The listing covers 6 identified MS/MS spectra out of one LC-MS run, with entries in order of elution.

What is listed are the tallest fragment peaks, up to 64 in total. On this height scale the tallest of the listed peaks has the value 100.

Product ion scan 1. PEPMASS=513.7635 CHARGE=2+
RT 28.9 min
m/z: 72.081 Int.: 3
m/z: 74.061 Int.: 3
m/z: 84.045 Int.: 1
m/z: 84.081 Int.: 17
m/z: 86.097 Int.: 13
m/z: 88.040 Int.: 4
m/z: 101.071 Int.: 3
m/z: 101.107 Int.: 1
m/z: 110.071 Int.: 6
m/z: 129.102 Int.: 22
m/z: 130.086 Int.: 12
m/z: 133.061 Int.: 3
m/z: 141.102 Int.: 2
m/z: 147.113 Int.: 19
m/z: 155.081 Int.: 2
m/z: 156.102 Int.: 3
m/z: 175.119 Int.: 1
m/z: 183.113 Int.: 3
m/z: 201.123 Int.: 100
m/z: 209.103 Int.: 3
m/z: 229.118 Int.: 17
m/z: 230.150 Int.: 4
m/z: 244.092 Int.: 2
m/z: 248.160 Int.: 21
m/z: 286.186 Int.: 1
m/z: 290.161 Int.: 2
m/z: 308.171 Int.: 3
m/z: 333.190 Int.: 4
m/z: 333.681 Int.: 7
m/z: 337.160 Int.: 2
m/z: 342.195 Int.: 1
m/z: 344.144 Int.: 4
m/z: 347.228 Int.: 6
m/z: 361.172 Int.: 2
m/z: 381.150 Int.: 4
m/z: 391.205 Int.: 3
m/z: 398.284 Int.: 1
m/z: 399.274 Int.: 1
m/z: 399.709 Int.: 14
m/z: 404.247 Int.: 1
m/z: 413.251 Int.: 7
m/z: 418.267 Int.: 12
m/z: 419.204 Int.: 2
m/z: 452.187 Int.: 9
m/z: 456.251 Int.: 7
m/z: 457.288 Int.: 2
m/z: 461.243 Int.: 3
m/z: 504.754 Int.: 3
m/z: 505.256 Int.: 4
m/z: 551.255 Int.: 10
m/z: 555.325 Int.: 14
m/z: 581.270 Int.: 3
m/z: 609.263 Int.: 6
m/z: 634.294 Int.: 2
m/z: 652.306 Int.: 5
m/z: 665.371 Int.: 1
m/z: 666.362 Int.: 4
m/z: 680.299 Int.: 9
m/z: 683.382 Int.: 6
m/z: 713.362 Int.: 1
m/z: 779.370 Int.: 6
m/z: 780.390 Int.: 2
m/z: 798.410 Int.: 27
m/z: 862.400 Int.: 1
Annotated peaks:
147.11	y1 +K
248.16	y2 +T
347.23	y3 +V
418.27	y4 +A
555.33	y5 +H
683.38	y6 +Q
342.20	y6 2+
798.41	y7 +D
399.71	y7 2+
456.25	y8 2+ +I
229.12	b2 +DI
344.14	b3 +D
609.26	b5 +QH
680.30	b6 +A
779.37	b7 +V
129.10	y1-H2O
130.09	y1-NH3
230.15	y2-H2O
665.37	y6-H2O
666.36	y6-NH3
333.19	y6-H2O 2+
333.68	y6-NH3 2+
862.40	b8-H2O
88.04	a1
201.12	a2
581.27	a5
652.31	a6
504.75	p-H2O 2+
505.26	p-NH3 2+
209.10	HA internal
244.09	DQ internal
308.17	HAV internal
337.16	QHA internal
381.15	DQH internal
452.19	DQHA internal
72.08	immonium V
74.06	immonium T
84.05	immonium Q-NH3
84.08	immonium K-NH3
86.10	immonium L/I
101.07	immonium Q
101.11	immonium K
110.07	immonium H
Assignment: DIDQHAVTK - 0.99

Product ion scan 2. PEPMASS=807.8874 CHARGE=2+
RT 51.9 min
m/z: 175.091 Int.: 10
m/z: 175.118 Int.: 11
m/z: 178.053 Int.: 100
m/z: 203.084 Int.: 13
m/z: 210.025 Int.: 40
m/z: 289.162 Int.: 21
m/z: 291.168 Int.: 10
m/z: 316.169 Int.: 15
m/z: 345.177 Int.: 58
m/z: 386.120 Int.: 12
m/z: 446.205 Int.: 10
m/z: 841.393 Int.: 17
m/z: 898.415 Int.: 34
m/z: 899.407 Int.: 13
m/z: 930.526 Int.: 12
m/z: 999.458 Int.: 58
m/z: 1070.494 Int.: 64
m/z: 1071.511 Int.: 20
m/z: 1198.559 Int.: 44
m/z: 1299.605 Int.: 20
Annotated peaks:
175.12	y1 +R
841.39	y8
898.42	y9 +G
999.46	y10 +T
1070.49	y11 +A
1198.56	y13 +GA
1299.61	y14 +T
203.08	b2 +MA
316.17	b3 +L
175.09	a2
Assignment: MALTGAATGNSSSHGPR - 0.99

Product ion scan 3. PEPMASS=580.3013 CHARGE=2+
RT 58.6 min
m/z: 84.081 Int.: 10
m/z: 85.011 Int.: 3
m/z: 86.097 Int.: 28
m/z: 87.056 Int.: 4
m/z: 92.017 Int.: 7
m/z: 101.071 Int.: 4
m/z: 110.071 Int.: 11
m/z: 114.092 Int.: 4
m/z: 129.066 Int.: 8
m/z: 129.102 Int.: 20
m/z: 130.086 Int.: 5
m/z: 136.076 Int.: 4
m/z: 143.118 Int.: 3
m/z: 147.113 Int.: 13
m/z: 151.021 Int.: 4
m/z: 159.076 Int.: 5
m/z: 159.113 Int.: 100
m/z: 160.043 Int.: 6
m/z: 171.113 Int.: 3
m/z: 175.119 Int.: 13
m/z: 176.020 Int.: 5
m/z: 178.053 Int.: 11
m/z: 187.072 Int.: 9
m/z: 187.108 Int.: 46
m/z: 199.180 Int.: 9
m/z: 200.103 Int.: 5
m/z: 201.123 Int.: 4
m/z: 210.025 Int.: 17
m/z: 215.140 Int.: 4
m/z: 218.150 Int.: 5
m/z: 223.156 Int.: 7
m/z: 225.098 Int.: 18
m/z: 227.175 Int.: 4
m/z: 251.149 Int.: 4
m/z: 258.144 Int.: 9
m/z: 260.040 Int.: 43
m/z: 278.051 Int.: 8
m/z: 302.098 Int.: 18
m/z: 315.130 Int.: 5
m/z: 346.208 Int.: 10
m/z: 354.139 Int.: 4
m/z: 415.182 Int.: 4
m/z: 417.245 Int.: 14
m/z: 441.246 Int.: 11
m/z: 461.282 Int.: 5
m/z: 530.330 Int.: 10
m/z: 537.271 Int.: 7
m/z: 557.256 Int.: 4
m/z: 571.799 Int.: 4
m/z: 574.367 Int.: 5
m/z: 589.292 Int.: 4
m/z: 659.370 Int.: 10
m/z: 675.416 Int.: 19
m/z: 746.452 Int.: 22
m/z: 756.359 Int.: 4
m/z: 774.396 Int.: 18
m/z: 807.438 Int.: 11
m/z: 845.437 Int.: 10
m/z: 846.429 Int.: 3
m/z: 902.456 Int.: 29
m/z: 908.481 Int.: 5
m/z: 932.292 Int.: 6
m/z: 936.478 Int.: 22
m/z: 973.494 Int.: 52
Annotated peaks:
147.11	y1 +K
218.15	y2 +A
346.21	y3 +Q
417.25	y4 +A
530.33	y5 +L
659.37	y6 +E
774.40	y7 +D
845.44	y8 +A
902.46	y9 +G
973.49	y10 +A
187.11	b2 +SV
258.14	b3 +A
129.10	y1-H2O
130.09	y1-NH3
201.12	y2-NH3
159.11	a2
129.07	AG internal
143.12	VA-CO internal
159.08	AD-CO internal
171.11	VA internal
187.07	AD internal
200.10	AQ internal
315.13	AGAD internal
84.08	immonium K-NH3
86.10	immonium L/I
101.07	immonium Q
Assignment: SVAGADELAQAK - 0.99

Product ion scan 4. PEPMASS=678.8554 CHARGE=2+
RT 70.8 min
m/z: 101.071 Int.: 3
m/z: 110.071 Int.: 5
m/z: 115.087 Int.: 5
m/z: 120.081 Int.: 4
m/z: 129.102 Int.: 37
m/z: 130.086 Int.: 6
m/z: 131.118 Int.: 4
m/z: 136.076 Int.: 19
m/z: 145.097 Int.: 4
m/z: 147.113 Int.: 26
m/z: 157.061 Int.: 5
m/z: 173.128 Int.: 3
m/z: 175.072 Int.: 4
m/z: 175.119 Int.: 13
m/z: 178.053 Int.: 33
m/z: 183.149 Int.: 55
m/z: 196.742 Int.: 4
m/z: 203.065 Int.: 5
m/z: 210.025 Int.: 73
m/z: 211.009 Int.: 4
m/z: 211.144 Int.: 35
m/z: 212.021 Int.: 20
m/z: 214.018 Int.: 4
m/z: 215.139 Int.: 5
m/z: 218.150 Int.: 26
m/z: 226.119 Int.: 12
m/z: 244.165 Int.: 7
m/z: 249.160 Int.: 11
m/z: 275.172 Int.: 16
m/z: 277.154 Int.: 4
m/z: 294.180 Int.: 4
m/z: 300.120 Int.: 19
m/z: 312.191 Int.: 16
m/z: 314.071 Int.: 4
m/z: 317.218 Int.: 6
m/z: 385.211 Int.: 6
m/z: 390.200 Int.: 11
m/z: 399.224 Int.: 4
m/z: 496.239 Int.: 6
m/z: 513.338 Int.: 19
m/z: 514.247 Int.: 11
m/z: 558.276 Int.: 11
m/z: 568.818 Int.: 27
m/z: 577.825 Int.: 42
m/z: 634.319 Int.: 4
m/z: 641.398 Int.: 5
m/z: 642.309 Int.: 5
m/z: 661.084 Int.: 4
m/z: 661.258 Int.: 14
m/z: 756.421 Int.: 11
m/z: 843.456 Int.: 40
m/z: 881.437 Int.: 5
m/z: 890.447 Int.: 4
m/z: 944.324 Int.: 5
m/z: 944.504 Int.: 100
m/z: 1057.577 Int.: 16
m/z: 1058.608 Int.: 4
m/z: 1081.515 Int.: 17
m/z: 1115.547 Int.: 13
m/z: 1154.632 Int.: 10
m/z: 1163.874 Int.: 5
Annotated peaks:
147.11	y1 +K
218.15	y2 +A
317.22	y3 +V
513.34	y5 +PV
641.40	y6 +Q
756.42	y7 +D
843.46	y8 +S
944.50	y9 +T
1057.58	y10 +L
1154.63	y11 +P
577.83	y11 2+
203.07	b2 +SD
300.12	b3 +P
514.25	b5 +LT
129.10	y1-H2O
130.09	y1-NH3
568.82	y11-H2O 2+
496.24	b5-H2O
175.07	a2
183.15	PL-CO internal
211.14	PL internal
215.14	LT internal
226.12	QP internal
294.18	PLT-H2O internal
312.19	PLT internal
399.22	PLTS internal
642.31	PLTSDQ internal
101.07	immonium Q
Assignment: SDPLTSDQPVVAK - 0.99

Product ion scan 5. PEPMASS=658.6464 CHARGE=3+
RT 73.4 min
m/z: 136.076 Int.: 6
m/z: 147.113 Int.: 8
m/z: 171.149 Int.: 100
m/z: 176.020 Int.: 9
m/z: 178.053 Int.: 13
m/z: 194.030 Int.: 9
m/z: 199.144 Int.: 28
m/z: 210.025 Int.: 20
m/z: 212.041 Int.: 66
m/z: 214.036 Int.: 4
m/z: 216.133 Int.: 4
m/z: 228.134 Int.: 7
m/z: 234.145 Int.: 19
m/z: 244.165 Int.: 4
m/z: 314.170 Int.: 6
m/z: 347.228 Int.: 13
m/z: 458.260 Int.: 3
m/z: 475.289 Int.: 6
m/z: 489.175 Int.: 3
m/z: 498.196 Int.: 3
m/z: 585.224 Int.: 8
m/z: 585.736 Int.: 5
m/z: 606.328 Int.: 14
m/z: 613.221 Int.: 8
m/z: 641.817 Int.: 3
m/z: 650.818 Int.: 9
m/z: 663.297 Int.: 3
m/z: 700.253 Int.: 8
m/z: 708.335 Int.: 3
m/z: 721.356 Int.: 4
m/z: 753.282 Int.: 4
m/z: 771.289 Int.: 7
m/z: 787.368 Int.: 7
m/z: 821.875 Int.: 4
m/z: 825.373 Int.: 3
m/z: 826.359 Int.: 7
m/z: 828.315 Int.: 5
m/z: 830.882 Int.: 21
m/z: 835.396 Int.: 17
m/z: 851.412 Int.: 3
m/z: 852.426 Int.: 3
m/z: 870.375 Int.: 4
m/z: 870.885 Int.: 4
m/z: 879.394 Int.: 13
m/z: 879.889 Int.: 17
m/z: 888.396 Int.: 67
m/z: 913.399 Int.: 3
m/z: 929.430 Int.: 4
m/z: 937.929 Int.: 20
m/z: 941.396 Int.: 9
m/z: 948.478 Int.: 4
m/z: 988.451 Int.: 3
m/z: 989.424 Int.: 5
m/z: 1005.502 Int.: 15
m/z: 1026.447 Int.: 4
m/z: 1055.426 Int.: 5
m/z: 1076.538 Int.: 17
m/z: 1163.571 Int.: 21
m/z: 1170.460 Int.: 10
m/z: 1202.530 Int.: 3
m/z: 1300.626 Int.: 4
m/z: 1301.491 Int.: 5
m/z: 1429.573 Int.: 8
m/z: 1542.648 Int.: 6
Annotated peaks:
147.11	y1 +K
234.15	y2 +S
347.23	y3 +L
475.29	y4 +Q
606.33	y5 +M
721.36	y6 +D
835.40	y7 +N
948.48	y8 +I
1005.50	y9 +G
1076.54	y10 +A
1163.57	y11 +S
1300.63	y12 +H
650.82	y12 2+
708.34	y13 2+ +D
787.37	y15 2+ +GT
830.88	y16 2+ +S
888.40	y17 2+ +D
937.93	y18 2+ +V
199.14	b2 +VV
314.17	b3 +D
1026.45	b11
216.13	y2-H2O
458.26	y4-NH3
641.82	y12-H2O 2+
821.88	y16-H2O 2+
879.39	y17-H2O 2+
879.89	y17-NH3 2+
171.15	a2
228.13	IN internal
489.18	NDMQ internal
Assignment: VVDSGTDHSAGINDMQLSK - 0.99

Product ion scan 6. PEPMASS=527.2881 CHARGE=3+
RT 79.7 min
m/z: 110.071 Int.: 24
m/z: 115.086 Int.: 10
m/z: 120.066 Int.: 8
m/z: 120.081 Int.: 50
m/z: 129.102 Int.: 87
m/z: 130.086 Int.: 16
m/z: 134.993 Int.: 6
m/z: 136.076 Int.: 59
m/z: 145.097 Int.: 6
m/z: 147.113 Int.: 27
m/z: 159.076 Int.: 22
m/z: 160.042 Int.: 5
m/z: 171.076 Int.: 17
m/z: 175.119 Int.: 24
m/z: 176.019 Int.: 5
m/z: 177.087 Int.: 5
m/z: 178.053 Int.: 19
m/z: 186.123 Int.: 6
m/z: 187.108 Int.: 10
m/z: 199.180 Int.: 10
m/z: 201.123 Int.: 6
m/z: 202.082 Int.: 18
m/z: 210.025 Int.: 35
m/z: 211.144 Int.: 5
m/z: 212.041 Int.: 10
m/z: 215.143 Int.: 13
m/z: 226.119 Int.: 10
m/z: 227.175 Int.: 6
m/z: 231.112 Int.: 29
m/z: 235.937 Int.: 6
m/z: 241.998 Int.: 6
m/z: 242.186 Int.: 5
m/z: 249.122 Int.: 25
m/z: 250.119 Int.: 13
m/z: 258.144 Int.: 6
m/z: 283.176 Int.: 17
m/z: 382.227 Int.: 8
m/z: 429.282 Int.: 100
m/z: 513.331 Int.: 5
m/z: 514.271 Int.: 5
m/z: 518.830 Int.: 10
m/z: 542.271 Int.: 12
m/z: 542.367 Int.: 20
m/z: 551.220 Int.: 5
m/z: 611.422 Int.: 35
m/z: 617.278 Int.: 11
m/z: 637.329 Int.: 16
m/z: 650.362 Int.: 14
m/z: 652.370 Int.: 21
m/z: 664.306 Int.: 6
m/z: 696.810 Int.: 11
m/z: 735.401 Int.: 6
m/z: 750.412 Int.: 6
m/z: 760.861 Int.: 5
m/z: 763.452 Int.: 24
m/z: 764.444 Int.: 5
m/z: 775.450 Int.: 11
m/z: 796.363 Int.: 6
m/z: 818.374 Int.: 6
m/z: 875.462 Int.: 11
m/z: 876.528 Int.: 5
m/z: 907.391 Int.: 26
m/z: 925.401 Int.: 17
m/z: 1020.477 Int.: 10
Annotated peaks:
147.11	y1 +K
429.28	y4 +PGK
215.14	y4 2+
542.37	y5 +L
513.33	y10 2+
652.37	y12 2+ +YD
925.40	b8
129.10	y1-H2O
130.09	y1-NH3
907.39	b8-H2O
1020.48	b9-H2O
249.12	a2
283.18	PGK internal
120.08	immonium F
136.08	immonium Y
Assignment: EFYDKGGQILPGKK - 0.90

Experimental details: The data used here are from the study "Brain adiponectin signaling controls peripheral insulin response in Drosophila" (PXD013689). The sample under study is from Drosophila melanogaster. Sample details: material: whole larvae lysate; extract: anti-Myc immunoprecipitation. Proteins were subjected to digestion with trypsin. The data come from Q Exactive.